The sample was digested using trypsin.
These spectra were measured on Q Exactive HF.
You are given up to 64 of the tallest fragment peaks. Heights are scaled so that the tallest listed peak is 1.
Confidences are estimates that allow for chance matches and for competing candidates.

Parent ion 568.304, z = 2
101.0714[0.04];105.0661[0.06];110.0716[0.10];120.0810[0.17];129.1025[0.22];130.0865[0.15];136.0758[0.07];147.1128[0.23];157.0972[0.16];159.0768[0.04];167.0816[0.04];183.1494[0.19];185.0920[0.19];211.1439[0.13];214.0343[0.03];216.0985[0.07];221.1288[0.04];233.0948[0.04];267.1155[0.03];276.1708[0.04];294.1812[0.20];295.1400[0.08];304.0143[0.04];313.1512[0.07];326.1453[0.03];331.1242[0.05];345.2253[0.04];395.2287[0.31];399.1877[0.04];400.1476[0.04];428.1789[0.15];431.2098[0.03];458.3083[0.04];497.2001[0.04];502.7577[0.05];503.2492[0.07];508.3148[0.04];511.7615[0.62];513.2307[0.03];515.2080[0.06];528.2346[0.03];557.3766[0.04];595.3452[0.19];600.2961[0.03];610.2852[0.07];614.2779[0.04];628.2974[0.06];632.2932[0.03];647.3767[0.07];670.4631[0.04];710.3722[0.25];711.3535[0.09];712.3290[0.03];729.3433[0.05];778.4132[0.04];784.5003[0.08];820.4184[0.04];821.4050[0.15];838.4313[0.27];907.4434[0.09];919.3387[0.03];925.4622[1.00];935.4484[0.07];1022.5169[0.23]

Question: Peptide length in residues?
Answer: 10 residues.

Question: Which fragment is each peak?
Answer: y1 +K (147.1128), y2 +F (294.1812), y3 +T (395.2287), y4 +I (508.3148), y5 +S (595.3452), y6 +D (710.3722), y7 +Q (838.4313), y8 +S (925.4622), y9 +P (1022.5169), y9++ (511.7615), b2 +LP (211.1439), b6 (628.2974), y1-H2O (129.1025), y1-NH3 (130.0865), y2-H2O (276.1708), y7-H2O (820.4184), y7-NH3 (821.4050), y9-H2O++ (502.7577), y9-NH3++ (503.2492), b6-H2O (610.2852), a2 (183.1494), a6 (600.2961), int PS-CO (157.0972), int PS-H2O (167.0816), int PS (185.0920), int SQ (216.0985), int PSQ-H2O (295.1400), int PSQ (313.1512), int SQD (331.1242), int PSQD (428.1789), int PSQDS (515.2080), imm(Q) (101.0714), imm(F) (120.0810)

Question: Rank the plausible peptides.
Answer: LPSQDSITFK
Confidence: 99%
Runners-up: none
Probably mixed in: SC[Carbamidomethyl]YHQENVATASHNIVILGR (4+, m/z 568.04): y3 (345.2253), y4 (458.3083), y5 (557.3766), y6 (670.4631), y7 (784.5003), b7 (919.3387)